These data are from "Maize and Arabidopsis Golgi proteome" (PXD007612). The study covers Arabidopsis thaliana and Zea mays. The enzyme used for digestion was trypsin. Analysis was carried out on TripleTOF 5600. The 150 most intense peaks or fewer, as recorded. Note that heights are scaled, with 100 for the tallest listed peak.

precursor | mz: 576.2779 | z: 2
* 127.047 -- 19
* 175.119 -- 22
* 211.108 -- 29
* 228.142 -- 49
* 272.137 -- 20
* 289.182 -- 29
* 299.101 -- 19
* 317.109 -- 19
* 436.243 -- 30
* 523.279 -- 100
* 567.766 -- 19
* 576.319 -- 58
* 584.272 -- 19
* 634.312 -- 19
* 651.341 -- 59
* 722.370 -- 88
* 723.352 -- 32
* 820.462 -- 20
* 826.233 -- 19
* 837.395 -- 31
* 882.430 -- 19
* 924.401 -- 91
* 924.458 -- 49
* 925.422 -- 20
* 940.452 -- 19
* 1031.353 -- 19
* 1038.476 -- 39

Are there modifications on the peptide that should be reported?
No modification to report.

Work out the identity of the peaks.
175.119	y(1)
436.243	y(3)
523.279	y(4)
651.341	y(5)
722.370	y(6)
837.395	y(7)
924.401	y(8)
1038.476	y(9)
228.142	b(2)
272.137	y(2)-NH3
634.312	y(5)-NH3
211.108	b(2)-NH3
567.766	p-NH3²⁺
299.101	internal NSD-H2O
317.109	internal NSD

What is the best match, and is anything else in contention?
1. LNSDAQSFNR	99%

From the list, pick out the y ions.
y1, y3, y4, y5, y6, y7, y8 and y9.

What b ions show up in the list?
b2.